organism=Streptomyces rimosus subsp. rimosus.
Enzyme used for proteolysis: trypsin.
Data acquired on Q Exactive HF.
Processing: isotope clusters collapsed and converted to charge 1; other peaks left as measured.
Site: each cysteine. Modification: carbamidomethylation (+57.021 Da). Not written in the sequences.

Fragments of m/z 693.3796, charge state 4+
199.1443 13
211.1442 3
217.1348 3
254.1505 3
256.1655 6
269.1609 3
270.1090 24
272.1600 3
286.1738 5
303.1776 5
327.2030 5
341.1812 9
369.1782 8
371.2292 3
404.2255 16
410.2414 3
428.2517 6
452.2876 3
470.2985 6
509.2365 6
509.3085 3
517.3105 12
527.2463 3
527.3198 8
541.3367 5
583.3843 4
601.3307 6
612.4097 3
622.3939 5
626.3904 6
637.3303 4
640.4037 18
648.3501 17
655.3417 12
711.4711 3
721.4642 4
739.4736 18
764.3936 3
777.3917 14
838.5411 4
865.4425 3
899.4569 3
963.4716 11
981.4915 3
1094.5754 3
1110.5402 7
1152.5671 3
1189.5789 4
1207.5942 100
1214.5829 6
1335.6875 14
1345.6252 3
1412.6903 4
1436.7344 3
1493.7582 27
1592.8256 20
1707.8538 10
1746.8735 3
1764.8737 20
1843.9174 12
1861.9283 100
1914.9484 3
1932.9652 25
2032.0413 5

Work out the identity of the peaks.
303.1776 = y3 +AGR, 404.2255 = y4 +T, 517.3105 = y5 +L, 648.3501 = y6 +M, 777.3917 = y7 +E, 963.4716 = y8 +W, 1110.5402 = y9 +F, 1207.5942 = y10 +P, 1335.6875 = y11 +K, 1436.7344 = y12 +T, 1493.7582 = y13 +G, 1592.8256 = y14 +V, 1707.8538 = y15 +D, 1764.8737 = y16 +G, 1861.9283 = y17 +P, 1932.9652 = y18 +A, 2032.0413 = y19 +V, 1094.5754 = y21++ +GV, 199.1443 = b2 +VV, 470.2985 = b5 +ITG, 583.3843 = b6 +I, 640.4037 = b7 +G, 739.4736 = b8 +V, 838.5411 = b9 +V, 1189.5789 = y10-H2O, 1746.8735 = y16-H2O, 1843.9174 = y17-H2O, 1914.9484 = y18-H2O, 452.2876 = b5-H2O, 622.3939 = b7-H2O, 721.4642 = b8-H2O, 612.4097 = a7, 254.1505 = ITG-H2O internal, 256.1655 = GVV internal, 270.1090 = PGD internal, 272.1600 = ITG internal, 286.1738 = LTA internal, 327.2030 = TKP internal, 369.1782 = PGDV internal, 371.2292 = VITG internal, 527.2463 = PGDVGT internal

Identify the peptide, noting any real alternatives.
VVITGIGVVAPGDVGTKPFWEMLTAGR - almost certain

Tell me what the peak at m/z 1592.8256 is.
The signal at m/z 1592.8256 is annotated y14: the last 14 residues (VGTKPFWEMLTAGR), charge 1+.

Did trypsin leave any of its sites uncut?
Missed sites: 0.

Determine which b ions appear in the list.
b2, b5, b6, b7, b8 and b9.